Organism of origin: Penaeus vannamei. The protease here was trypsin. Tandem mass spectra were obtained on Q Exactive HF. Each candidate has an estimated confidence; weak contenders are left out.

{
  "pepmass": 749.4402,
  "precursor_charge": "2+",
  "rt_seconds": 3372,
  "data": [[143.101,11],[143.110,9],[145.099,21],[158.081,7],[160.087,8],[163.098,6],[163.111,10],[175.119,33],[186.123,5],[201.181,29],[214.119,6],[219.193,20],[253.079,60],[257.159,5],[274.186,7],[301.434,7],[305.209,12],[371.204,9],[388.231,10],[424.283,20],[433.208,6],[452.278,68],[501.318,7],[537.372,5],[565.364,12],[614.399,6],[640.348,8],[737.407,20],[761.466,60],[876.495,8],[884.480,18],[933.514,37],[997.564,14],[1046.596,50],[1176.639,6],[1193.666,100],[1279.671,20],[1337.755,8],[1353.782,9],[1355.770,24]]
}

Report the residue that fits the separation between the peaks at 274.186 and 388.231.
The gap equals 114.045 and corresponds to asparagine (N), which has a residue mass of 114.043.

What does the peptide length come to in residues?
The peptide is 10 residues long.

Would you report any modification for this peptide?
Yes, report an iTRAQ 8-plex tag on the N-terminus.

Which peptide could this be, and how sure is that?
{"[+304.2054]-FLGDFLINVR": "99%"}

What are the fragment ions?
b(1): 452.278
y(6): 761.466
y(9): 1046.596
y(8): 933.514
y(1): 175.119
a(1): 424.283
b(4): 737.407
b(5): 884.480
b(6): 997.564
b(2): 565.364
y(3): 388.231
y(3)-NH3: 371.204
y(7): 876.495
y(4): 501.318
y(2): 274.186
y(5): 614.399
int(NV): 214.119
int(LGDF): 433.208
y(2)-NH3: 257.159
int(NV-CO): 186.123
a(2): 537.372

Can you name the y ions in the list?
y1, y2, y3, y4, y5, y6, y7, y8 and y9.

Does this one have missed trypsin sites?
No, none.

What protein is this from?
Beta-1,3-glucan-binding protein (P81182), residues 843 to 852; number of other genes with the same peptide: 2.

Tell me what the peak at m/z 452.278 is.
At m/z 452.278 the ion is b(1), which denotes the first residue (F), charge 1+.